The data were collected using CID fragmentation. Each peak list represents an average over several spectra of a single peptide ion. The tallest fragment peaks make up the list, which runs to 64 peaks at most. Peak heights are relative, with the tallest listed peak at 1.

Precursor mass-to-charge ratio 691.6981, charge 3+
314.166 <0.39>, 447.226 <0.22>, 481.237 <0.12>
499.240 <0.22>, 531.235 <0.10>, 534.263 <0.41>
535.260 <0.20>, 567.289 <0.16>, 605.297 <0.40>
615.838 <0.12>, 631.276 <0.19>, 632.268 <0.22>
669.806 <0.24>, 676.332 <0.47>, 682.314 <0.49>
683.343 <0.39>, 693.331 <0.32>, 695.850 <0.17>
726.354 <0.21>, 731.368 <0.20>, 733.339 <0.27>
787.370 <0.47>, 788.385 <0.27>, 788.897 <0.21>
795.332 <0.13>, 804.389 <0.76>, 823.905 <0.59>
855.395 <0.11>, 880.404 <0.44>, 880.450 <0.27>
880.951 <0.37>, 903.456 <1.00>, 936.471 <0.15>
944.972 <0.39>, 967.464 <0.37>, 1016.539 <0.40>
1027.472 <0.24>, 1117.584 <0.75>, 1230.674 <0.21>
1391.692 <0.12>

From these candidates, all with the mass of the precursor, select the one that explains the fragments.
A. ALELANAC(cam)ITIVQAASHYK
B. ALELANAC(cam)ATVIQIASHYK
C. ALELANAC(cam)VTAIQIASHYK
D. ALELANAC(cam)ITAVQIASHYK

The answer is A, ALELANAC(cam)ITIVQAASHYK. Matching b and y ions: 17 for A, 12 for B, 12 for C and 14 for D.

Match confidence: 0.99
Fragment annotation: 903.456 [y8], 804.389 [y7], 1117.584 [y10], 823.905 [y15++], 787.370 [y7-NH3], 676.332 [y6], 534.263 [y4], 1016.539 [y9], 605.297 [y5], 944.972 [y17++], 314.166 [b3], 880.951 [y16++ isotope], 788.385 [y14++], 880.450 [y16++], 447.226 [y3], 1230.674 [y11], 788.897 [y14++ isotope], 535.260 [y4 isotope], 731.368 [y13++], 695.850 [y12++], 615.838 [y11++]